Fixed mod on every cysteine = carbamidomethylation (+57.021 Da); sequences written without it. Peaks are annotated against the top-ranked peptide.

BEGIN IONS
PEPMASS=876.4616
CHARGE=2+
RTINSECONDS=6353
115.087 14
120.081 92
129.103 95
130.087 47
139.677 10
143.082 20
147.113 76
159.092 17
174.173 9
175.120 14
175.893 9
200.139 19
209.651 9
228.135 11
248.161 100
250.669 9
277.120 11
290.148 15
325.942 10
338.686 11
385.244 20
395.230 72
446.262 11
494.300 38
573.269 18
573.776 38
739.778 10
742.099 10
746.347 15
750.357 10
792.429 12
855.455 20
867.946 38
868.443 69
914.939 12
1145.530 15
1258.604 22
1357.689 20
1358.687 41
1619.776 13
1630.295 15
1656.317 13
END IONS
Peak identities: 115.087 is a1, 120.081 is imm. F, 129.103 is y1-H2O, 130.087 is y1-NH3, 143.082 is b1, 147.113 is y1, 248.161 is y2, 277.120 is FE internal, 290.148 is b2, 395.230 is y3, 494.300 is y4, 573.269 is b10^2+, 746.347 is b6, 867.946 is prec-NH3^2+, 868.443 is prec-NH3^2+ isotope, 1145.530 is b10, 1258.604 is b11, 1357.689 is b12
Candidates, best first:
- [+43.0058]-VFEGNRPTNSIVFTK: very likely
Calculated mass: 1750.9002 Da; Intensity explained: 69%; Bonds covered: 8 of 14; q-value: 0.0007; Source protein: Glucose-6-phosphate isomerase (GPI, P06744); Organism: Homo sapiens; Order not shown by the fragments: E3-R6, P7-S10

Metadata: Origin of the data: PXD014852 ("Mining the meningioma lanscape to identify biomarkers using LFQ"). Sampled organism(s): Homo sapiens. Cleavage enzyme: trypsin. Fragment spectra were generated by HCD and measured on Q Exactive.